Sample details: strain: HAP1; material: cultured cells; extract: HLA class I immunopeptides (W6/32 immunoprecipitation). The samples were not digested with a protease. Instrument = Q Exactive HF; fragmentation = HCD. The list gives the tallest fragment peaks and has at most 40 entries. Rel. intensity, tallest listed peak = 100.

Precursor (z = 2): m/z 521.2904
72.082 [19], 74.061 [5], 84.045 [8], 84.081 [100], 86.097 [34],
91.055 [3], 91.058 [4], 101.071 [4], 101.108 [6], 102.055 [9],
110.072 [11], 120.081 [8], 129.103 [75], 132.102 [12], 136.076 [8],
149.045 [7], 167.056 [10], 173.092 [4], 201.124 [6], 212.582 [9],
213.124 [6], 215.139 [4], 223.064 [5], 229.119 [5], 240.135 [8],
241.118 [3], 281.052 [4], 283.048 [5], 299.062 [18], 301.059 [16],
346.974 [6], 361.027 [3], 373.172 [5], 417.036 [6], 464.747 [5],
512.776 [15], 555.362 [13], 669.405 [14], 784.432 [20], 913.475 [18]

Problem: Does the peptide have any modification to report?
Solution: Negative.

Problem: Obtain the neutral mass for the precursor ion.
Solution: With 1.00728 as the proton mass, (m/z − 1.00728) × 2 = 1040.566 Da.

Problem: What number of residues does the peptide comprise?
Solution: 9 amino acid residues.

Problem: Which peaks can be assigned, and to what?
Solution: 84.045 -> immonium E-H2O | 84.081 -> immonium K-NH3 | 86.097 -> immonium L/I | 101.108 -> a1 | 102.055 -> immonium E | 132.102 -> y1 | 240.135 -> b2-H2O | 241.118 -> b2-NH3 | 373.172 -> b3 | 512.776 -> p-NH3^2 | 555.362 -> y5 | 669.405 -> y6 | 784.432 -> y7 | 913.475 -> y8

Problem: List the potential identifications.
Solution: KEDNPRGLL (0.95) / KEDPRIGNL (0.05)
More than one sequence is compatible with the scan.

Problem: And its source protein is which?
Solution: KRR1 small subunit processome component homolog (KRR1, Q13601), residues 47 to 55.

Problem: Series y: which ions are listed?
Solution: y1, y5, y6, y7 and y8.

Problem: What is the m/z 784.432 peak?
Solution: The m/z 784.432 peak is y7, meaning the last 7 residues (DNPRGLL), charge 1+.

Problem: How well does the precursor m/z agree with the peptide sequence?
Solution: The theoretical value, m/z 521.2880, yields a relative error of +4.6 ppm.